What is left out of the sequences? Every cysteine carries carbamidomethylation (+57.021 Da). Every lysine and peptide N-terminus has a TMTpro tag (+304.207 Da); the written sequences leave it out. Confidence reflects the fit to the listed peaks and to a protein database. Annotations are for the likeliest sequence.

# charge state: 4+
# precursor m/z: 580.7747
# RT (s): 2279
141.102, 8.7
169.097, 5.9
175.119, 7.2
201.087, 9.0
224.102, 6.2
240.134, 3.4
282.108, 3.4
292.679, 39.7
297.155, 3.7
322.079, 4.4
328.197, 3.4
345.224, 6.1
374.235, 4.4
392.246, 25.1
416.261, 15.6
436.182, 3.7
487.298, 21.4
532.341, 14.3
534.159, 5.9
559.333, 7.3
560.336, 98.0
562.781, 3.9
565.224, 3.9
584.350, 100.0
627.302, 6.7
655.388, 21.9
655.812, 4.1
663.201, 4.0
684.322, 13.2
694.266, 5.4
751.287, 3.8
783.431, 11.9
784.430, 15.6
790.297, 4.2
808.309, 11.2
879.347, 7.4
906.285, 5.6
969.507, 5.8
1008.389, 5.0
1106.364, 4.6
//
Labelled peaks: 584.350 is y6, 560.336 is b3, 292.679 is y6++, 392.246 is b1, 655.388 is y7, 487.298 is y5, 416.261 is y4, 784.430 is y8, 532.341 is a3, 783.431 is b6-H3PO4, 201.087 is AE internal, 141.102 is PA-CO internal, 175.119 is y1, 345.224 is y3, 169.097 is PA internal, 534.159 is PGS(+79.97)PD internal, 969.507 is y11, 322.079 is PGS(+79.97) internal, 663.201 is PGS(+79.97)PDE internal, 297.155 is PAAG internal, 240.134 is APA internal, 328.197 is y7++
Putative peptide: SPAPGS(+79.97)PDEEGGAEAPAAGIR
Match probability: 0.99
PTMs: phosphorylation on S6 | Formula: C88[13C]7H152N25[15N]2O38P | Error: -0.3 ppm | Bonds covered: 10 of 20 | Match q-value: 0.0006 | Organism: Homo sapiens | Neutral mass: 2319.070 Da | Residues the ladder does not order: P2-A3, P4-E10, G11-A13, G19-I20

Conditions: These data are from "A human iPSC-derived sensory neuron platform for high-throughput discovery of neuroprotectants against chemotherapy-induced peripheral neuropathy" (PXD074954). This one is from Homo sapiens. Sample conditions: run type: fraction series; extract: Fe-NTA phosphopeptide enrichment; fraction: 17. Proteolysis: trypsin. MS/MS on Orbitrap Ascend, fragmentation by HCD.